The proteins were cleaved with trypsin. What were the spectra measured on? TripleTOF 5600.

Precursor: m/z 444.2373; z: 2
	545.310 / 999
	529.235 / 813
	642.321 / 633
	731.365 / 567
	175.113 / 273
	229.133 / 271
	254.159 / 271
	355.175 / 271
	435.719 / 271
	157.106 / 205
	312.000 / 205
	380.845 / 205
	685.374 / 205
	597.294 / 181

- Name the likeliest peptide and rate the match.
    RADGELAR: secure

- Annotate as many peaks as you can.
  y5 = 545.310 | b5 = 529.235 | b6 = 642.321 | y7 = 731.365 | y2-NH3 = 229.133 | precursor-NH3 2+ = 435.719